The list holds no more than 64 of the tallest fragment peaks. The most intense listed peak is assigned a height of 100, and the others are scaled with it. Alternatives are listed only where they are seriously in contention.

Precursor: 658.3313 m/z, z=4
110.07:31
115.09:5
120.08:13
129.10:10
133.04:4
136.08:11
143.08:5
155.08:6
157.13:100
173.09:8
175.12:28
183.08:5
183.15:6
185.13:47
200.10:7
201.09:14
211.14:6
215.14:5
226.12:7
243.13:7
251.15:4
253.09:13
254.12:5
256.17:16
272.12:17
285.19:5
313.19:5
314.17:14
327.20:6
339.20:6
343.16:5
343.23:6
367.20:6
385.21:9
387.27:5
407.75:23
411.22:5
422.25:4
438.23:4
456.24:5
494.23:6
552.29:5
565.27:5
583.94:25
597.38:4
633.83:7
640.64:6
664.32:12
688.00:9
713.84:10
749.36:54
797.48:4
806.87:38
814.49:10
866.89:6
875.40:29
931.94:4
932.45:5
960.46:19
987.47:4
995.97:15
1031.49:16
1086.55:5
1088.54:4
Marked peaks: 175.12 = y1 +R; 387.27 = y3 +LV; 343.23 = y6 2+ +AAR; 814.49 = y7 +E; 407.75 = y7 2+; 552.29 = y10 2+ +SSD; 633.83 = y11 2+ +Y; 713.84 = y12 2+ +C[Carbamidomethyl]; 749.36 = y13 2+ +A; 806.87 = y14 2+ +D; 875.40 = y15 2+ +H; 583.94 = y15 3+; 931.94 = y16 2+ +L; 960.46 = y17 2+ +G; 640.64 = y17 3+; 995.97 = y18 2+ +A; 664.32 = y18 3+; 1031.49 = y19 2+ +A; 688.00 = y19 3+; 185.13 = b2 +AL; 314.17 = b3 +E; 385.21 = b4 +A; 456.24 = b5 +A; 597.38 = y5-NH3; 1086.55 = y10-NH3; 866.89 = y15-NH3 2+; 987.47 = y18-NH3 2+; 367.20 = b4-H2O; 438.23 = b5-H2O; 157.13 = a2; 115.09 = int(AA-CO); 143.08 = int(AA); 173.09 = int(EA-CO); 183.08 = int(EA-H2O); 200.10 = int(AAG); 201.09 = int(EA); 215.14 = int(LE-CO); 243.13 = int(LE); 251.15 = int(LH); 253.09 = int(HD); 256.17 = int(AAL); 272.12 = int(EAA); 313.19 = int(LAAG); 327.20 = int(AALA); 110.07 = H immonium; 133.04 = C(cam) immonium; 136.08 = Y immonium; 932.45 = y16 2+ iso1
Proposed peptide: ALEAALAAGLHDAC[Carbamidomethyl]YSSDEAARLVR (99%)
Modifications: carbamidomethylation on C14; Chemical formula: C111H180N34O38S; Calculated monoisotopic mass: 2629.2918 Da; Precursor error: +1.6 ppm; Explained intensity: 88%; Bond coverage: 18 of 24

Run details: Sample conditions: run type: standard. Fragmentation: HCD. Origin: chemical peptide synthesis.